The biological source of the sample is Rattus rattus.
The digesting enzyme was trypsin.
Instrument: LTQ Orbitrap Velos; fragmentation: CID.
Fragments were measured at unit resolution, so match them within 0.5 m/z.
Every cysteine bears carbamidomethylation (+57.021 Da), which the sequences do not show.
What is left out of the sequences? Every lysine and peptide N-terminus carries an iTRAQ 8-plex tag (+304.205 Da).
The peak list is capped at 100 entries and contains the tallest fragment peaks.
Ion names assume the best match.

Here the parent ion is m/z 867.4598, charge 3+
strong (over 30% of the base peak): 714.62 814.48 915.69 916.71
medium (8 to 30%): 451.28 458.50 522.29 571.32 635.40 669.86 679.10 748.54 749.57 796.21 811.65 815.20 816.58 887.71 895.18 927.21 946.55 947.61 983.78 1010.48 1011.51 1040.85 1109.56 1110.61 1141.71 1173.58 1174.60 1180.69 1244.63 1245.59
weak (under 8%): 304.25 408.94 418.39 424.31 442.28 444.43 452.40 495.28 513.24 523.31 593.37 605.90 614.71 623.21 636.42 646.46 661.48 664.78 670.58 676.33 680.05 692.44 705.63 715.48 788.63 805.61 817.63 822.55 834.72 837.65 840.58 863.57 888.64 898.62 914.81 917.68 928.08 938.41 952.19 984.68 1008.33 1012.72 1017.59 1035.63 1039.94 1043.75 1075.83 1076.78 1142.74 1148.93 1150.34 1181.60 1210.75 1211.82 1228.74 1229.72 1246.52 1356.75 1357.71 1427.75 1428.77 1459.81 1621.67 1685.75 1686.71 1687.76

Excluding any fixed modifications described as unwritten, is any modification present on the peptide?
Yes: oxidation on M12.

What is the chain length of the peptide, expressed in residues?
It contains 19 residues.

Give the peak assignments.
915.69 → b5
714.62 → b10++
916.71 → b5 iso1
679.10 → b9++
522.29 → y4
748.54 → y6
1173.58 → y9
635.40 → y5
1010.48 → y8
927.21 → b13++
887.71 → a5
451.28 → y3
1244.63 → y10
458.50 → b5++
1141.71 → b7
796.21 → b11++
983.78 → b14++
816.58 → b4
1174.60 → y9 iso1
1245.59 → y10 iso1
749.57 → y6 iso1
1011.51 → y8 iso1
571.32 → b7++
669.86 → b9-H2O++
1142.74 → b7 iso1
636.42 → y5 iso1
1075.83 → b16++
1356.75 → b9
523.31 → y4 iso1
1685.75 → y14
304.25 → y2
1459.81 → y12
1210.75 → b8-H2O
1228.74 → b8
1686.71 → y14 iso1
418.39 → b1
898.62 → b5-NH3
1357.71 → b9 iso1
1229.72 → b8 iso1
452.40 → y3 iso1
817.63 → b4 iso1
863.57 → y7

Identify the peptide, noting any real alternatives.
#1 IRELVPESQAYM(+15.99)DLLAFER, 99%